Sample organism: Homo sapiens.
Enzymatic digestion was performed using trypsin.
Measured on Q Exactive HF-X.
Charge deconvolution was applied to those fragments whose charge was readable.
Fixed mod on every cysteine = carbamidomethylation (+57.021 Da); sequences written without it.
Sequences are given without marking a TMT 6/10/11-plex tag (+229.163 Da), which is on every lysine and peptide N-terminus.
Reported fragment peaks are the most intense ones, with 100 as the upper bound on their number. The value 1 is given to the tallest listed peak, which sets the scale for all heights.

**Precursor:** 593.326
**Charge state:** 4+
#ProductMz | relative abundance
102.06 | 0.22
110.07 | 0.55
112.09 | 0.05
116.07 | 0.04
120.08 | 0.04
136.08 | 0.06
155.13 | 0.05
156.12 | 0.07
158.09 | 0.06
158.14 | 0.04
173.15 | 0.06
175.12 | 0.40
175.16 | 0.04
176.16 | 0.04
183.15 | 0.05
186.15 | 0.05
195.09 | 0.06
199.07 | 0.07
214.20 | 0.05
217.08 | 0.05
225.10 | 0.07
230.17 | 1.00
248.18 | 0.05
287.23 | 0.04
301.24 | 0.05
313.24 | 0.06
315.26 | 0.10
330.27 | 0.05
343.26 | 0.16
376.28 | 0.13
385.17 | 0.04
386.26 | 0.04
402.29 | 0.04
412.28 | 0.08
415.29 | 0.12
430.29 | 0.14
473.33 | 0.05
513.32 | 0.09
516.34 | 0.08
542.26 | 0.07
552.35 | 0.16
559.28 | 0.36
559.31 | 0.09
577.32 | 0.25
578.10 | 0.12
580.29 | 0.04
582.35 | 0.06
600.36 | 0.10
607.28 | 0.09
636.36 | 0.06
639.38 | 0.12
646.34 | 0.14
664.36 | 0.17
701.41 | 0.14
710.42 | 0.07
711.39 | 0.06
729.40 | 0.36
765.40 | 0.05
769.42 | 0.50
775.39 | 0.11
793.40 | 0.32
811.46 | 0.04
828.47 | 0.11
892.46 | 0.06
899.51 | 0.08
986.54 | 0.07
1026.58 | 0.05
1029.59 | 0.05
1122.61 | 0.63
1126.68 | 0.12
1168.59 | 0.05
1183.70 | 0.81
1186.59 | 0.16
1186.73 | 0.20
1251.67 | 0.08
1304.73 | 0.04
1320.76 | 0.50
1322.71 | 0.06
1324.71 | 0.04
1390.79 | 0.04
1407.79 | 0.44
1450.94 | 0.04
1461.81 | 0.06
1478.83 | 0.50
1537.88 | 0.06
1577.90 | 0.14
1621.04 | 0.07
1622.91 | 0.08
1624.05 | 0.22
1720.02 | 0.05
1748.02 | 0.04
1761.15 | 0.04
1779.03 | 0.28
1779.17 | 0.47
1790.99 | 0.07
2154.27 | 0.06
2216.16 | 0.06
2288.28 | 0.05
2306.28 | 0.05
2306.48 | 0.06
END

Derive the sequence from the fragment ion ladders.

At charge 4+, a precursor m/z of 593.326 gives a neutral mass of 2369.275 Da.

Series: y; read from: C-terminus; start: water plus a proton (19.018):
y1 175.12: +156.10 = R
y(n) 559.28: +384.16 = an open gap
y(n) 769.42: +210.14 = a gap, perhaps L/I + P
y(n) 1126.68: +357.26 = K(+229.16)
y(n) 1183.70: +57.02 = G
y(n) 1320.76: +137.06 = H
y(n) 1407.79: +87.03 = S
y(n) 1478.83: +71.04 = A
y(n) 1577.90: +99.07 = V
Delta mass, final y ion to intact peptide (MH+): 792.38 = an open gap

b series, read from the N-terminus, starting from a proton (1.007):
b1 343.26: +342.25 = L/I with the terminal +229.16
b2 430.29: +87.03 = S
b3 577.32: +147.03 = M(+15.99)
b4 664.36: +87.04 = S
b5 793.40: +129.04 = E
b6 892.46: +99.06 = V

Together the steps give LSM[Oxidation]SEVASHGK[210.14][384.16]R, with each open stretch written as its mass. Each L may be isoleucine.

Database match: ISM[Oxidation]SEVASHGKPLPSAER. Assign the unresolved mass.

Gap 210.14 -> PL (210.137)
Gap 384.16 -> PSAE (384.164)
Whole peptide: calculated 2369.278 Da, measured 2369.275.

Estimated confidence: 99%
Marked peaks:
230.17,whole tag
1183.70,y9
110.07,imm H
1320.76,y10
769.42,y7
1478.83,y12
1407.79,y11
175.12,y1
729.40,b5-CH4SO
559.28,y5
793.40,b5
577.32,b3
102.06,imm E
664.36,b4
343.26,b1
552.35,int(HGK)
430.29,b2
1577.90,y13
646.34,b4-H2O
415.29,int(GK)
1126.68,y8
639.38,int(SHGK)
775.39,b5-H2O
828.47,b6-CH4SO
600.36,b4-CH4SO
315.26,a1
513.32,b3-CH4SO
559.31,b3-H2O
412.28,b2-H2O
899.51,b7-CH4SO
225.10,int(SH)
199.07,int(SE-H2O)
542.26,y5-NH3
986.54,b8-CH4SO
1461.81,y12-NH3
158.09,y1-NH3
892.46,b6
636.36,a4
1537.88,b11-CH4SO
195.09,int(HG)
217.08,int(SE)
112.09,imm R-NH3
765.40,a5
385.17,int(PSAE)
1748.02,b13-CH4SO
402.29,a2